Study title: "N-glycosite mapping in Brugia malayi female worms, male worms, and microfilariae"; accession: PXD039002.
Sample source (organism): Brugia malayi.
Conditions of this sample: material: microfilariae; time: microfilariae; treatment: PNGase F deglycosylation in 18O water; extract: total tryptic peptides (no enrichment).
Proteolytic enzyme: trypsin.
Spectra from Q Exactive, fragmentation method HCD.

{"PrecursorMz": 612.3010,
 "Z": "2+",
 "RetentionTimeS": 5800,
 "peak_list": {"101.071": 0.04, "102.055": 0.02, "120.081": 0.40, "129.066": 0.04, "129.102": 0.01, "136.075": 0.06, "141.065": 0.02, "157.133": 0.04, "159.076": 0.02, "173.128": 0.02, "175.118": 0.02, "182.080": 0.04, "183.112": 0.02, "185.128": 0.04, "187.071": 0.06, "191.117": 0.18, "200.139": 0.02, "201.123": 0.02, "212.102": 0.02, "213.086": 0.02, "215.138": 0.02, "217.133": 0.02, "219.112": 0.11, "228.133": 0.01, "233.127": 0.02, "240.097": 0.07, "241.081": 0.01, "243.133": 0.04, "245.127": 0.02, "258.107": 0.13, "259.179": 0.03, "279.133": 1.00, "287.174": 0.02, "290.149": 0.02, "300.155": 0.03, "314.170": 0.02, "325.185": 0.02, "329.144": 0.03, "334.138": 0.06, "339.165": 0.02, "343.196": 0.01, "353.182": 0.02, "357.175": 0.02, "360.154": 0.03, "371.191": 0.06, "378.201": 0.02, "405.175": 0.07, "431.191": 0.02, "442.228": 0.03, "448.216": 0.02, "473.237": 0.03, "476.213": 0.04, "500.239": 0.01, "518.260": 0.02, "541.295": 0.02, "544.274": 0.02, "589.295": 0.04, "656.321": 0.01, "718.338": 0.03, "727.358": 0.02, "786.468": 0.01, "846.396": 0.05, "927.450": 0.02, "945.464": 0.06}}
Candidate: AFADALEQVPY
P(correct): 99%
Also possible: none found
Monoisotopic mass: 1222.5870 Da; Mass error: +0.4 ppm; Explained intensity: 84%; Taxon: Brugia malayi
Peak annotations: 182.080 -> y1, 279.133 -> y2, 378.201 -> y3, 219.112 -> b2, 290.149 -> b3, 405.175 -> b4, 476.213 -> b5, 589.295 -> b6, 718.338 -> b7, 846.396 -> b8, 945.464 -> b9, 927.450 -> b9-H2O, 191.117 -> a2, 448.216 -> a5, 157.133 -> AL-CO internal, 159.076 -> AD-CO internal, 185.128 -> AL internal, 187.071 -> AD internal, 200.139 -> QV-CO internal, 215.138 -> LE-CO internal, 228.133 -> QV internal, 240.097 -> EQ-H2O internal, 243.133 -> LE internal, 258.107 -> EQ internal, 300.155 -> DAL internal, 314.170 -> ALE internal, 325.185 -> QVP internal, 334.138 -> FAD internal, 339.165 -> EQV-H2O internal, 353.182 -> LEQ-H2O internal, 357.175 -> EQV internal, 371.191 -> LEQ internal, 442.228 -> ALEQ internal, 101.071 -> immonium Q, 102.055 -> immonium E, 120.081 -> immonium F, 136.075 -> immonium Y